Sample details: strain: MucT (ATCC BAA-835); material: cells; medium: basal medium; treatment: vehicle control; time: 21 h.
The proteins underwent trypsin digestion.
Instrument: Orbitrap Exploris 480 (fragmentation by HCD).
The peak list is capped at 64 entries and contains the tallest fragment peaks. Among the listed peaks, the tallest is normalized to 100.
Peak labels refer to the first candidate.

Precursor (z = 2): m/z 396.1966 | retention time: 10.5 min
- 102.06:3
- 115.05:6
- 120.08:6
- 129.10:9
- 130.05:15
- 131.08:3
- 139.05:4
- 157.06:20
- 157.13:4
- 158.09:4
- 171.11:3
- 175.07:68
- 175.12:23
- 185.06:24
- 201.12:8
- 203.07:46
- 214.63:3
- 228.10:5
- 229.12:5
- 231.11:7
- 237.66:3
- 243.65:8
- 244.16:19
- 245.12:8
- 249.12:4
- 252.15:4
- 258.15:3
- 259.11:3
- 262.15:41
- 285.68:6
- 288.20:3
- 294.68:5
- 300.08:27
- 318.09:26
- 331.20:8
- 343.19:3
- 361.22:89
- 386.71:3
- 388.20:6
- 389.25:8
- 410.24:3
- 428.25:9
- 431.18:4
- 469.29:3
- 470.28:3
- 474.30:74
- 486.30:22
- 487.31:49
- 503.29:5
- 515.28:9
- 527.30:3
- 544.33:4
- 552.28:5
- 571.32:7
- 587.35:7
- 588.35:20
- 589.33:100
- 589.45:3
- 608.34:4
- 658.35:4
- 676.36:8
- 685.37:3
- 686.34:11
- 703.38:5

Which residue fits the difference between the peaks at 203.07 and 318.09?
The two peaks differ by 115.02; this matches aspartate (D), residue mass 115.03.

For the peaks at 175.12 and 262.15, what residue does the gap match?
Subtraction gives 87.03, which matches the residue mass of serine (S) (87.03).

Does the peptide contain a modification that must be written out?
None.

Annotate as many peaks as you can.
158.09 [y1-NH3], 175.07 [a2], 175.12 [y1], 185.06 [b2-H2O], 201.12 [internal DL-CO], 203.07 [b2], 229.12 [internal DL], 237.66 [y4++], 245.12 [y2-NH3], 262.15 [y2], 300.08 [b3-H2O], 318.09 [b3], 361.22 [y3], 431.18 [b4], 474.30 [y4], 571.32 [y5-H2O], 589.33 [y5], 658.35 [y6-H2O], 676.36 [y6]

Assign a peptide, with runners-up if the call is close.
DSDLVSR (0.90)